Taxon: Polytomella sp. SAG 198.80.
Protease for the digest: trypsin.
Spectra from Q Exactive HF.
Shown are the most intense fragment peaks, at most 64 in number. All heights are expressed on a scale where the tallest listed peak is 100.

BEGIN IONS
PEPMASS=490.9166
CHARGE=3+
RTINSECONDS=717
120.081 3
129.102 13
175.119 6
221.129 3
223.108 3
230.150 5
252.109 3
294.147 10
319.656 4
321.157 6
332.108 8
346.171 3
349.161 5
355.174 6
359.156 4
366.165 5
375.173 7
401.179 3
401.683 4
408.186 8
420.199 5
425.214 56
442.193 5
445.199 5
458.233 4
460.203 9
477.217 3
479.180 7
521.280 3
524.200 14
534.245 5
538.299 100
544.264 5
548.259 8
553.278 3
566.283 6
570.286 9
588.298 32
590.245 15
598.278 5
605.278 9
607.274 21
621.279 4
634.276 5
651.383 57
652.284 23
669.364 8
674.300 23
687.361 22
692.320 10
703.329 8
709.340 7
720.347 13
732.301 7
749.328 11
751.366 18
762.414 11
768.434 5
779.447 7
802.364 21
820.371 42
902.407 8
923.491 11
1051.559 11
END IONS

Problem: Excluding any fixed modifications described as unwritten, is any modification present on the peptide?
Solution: Nope.

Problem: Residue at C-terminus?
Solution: It is arginine (R).

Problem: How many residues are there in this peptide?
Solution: Residues: 13.

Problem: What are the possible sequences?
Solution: APNHQGSQIISYR
ID confidence: 0.90

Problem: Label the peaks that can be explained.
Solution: 175.119 (y1) | 252.109 (NH internal) | 321.157 (y2-17) | 349.161 (PNH internal) | 401.179 (QGSQ internal) | 401.683 (b8-18^2) | 408.186 (y3-17) | 420.199 (b4) | 425.214 (y3) | 477.217 (PNHQ internal) | 534.245 (PNHQG internal) | 538.299 (y4) | 548.259 (b5) | 605.278 (b6) | 621.279 (PNHQGS internal) | 651.383 (y5) | 674.300 (b7-18) | 692.320 (b7) | 762.414 (y6-17) | 779.447 (y6) | 802.364 (b8-18) | 820.371 (b8) | 923.491 (y8) | 1051.559 (y9)